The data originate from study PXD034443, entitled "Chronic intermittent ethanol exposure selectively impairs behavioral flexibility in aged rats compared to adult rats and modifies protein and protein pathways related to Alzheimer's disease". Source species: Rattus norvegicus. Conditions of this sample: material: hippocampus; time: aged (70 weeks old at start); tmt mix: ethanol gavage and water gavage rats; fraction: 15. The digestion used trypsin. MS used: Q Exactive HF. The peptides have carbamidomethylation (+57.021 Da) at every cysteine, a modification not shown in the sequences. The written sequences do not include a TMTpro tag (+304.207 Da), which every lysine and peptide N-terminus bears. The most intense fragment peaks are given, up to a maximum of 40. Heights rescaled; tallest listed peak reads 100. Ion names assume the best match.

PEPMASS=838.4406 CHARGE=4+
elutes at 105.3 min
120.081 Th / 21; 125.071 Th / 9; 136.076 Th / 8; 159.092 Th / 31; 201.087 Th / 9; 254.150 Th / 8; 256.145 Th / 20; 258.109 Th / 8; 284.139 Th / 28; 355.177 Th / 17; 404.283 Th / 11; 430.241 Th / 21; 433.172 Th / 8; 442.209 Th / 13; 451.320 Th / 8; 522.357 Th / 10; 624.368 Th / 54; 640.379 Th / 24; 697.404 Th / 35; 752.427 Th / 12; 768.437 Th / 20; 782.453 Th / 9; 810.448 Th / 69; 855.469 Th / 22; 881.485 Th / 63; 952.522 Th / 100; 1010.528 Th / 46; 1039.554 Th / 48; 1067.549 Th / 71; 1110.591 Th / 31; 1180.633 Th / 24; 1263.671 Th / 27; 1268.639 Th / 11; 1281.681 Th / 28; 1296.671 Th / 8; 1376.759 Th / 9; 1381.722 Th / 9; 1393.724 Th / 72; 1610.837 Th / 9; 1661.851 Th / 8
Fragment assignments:
ion	m/z
y10	952.52
y14	1393.72
b7	1067.55
b4	810.45
b5	881.49
b3	624.37
y11	1039.55
b6	1010.53
y7	697.40
imm W	159.09
y12	1110.59
b9	1281.68
int PW	284.14
b9-H2O	1263.67
y6	640.38
b8	1180.63
y9	855.47
imm F	120.08
y4	430.24
int PW-CO	256.15
y8	768.44
int PWA	355.18
int PWAS	442.21
b1	404.28
int AE	201.09
a4	782.45
b12	1610.84
b10-H2O	1376.76
y13	1296.67
int AEG	258.11
imm Y	136.08
Rank 1: VGYWAEGLTLDTSFIPWASPSAGPLPASR 99%
Modifications: only the fixed ones | Molecular formula: C150[13C]7H233N35[15N]2O44 | Calculated monoisotopic mass: 3349.7308 Da | Mass error: +0.8 ppm | Organism: Rattus norvegicus | Measured neutral mass: 3349.733 Da